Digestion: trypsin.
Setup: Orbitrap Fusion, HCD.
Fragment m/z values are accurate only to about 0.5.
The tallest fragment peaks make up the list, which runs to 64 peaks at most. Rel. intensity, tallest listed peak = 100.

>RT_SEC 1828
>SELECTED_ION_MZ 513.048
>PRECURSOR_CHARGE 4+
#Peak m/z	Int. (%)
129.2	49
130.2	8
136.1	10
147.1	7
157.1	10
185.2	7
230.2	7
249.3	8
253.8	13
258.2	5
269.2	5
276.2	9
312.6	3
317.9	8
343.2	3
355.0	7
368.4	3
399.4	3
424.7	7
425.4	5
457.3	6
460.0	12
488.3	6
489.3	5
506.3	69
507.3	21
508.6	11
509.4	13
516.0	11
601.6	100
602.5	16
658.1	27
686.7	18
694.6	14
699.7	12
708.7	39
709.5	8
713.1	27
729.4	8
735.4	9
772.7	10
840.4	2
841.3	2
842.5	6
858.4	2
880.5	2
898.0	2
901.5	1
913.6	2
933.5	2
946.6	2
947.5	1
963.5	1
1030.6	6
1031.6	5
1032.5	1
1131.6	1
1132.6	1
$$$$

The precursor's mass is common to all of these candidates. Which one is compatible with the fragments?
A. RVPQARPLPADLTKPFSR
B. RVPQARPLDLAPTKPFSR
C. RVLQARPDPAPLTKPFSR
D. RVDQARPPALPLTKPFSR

Which one? A, RVPQARPLPADLTKPFSR.

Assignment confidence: confident
What each peak is:
601.6  b11(2+)
506.3  y4
129.2  a1
708.7  b13(2+)
658.1  b12(2+)
507.3  y4 M+1
253.8  y4(2+)
460.0  b8(2+)
699.7  b13-H2O(2+)
772.7  b14(2+)
157.1  y1-H2O
735.4  y6
317.9  y5(2+)
355.0  b6(2+)
424.7  y7(2+)
488.3  y4-H2O
368.4  y6(2+)
898.0  y16(2+)
1131.6  y10